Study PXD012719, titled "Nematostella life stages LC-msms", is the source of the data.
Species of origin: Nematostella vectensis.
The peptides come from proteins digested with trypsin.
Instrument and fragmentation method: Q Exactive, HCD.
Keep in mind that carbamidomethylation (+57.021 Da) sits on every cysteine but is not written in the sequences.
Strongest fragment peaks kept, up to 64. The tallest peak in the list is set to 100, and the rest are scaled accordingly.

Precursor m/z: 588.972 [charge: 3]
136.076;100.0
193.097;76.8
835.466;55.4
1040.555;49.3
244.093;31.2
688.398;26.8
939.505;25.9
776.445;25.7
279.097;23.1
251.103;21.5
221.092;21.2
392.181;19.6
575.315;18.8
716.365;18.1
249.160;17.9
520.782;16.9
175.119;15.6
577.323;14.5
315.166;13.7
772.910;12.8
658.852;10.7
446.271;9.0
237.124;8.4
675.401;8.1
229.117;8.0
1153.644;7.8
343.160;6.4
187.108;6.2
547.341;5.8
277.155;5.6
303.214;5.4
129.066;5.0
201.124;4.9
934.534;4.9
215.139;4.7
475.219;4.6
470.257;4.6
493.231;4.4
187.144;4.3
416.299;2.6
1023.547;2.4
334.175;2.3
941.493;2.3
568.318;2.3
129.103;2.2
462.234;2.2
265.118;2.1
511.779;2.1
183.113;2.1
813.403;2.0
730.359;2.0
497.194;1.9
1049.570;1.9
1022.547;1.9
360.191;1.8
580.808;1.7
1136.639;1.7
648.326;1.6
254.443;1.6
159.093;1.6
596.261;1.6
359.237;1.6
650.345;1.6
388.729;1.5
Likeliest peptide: GYIDYITYTQMLKR
Confidence: near certain
Modified residues: none | Elemental formula: C81H125N19O23S | Backbone bonds with an ion: 12 of 13 | From protein: EF-hand domain-containing protein (NEMVEDRAFT_v1g163008, A7RUX1) | Position in protein: 152-165 | Observed mass: 1763.894 Da
Ion assignments:
136.08  Imm-Y
175.12  y1
187.14  IT-CO internal
193.10  a2
201.12  ID-CO internal
215.14  IT internal
221.09  b2
229.12  ID internal
237.12  TY-CO internal
249.16  YI-CO internal
251.10  DY-CO internal
265.12  TY internal
277.16  YI internal
279.10  DY internal
303.21  y2
334.18  b3
388.73  y6++
392.18  YID internal
416.30  y3
470.26  y7++
493.23  DYIT internal
511.78  y8-H2O++
520.78  y8++
547.34  y4
568.32  y9-H2O++
577.32  y9++
650.35  y10-NH3++
658.85  y10++
675.40  y5
716.37  y11++
772.91  y12++
776.45  y6
939.51  y7
1022.55  y8-H2O
1023.55  y8-H2O M+1
1040.56  y8
1153.64  y9
Another precursor seems to contribute: GADVFLESLAR, charge 2, m/z 589.31; its peaks: b2 129.07, b3 244.09, b4 343.16, y3 359.24, y4 446.27, y5 575.32, y6 688.40, y7 835.47, y8 934.53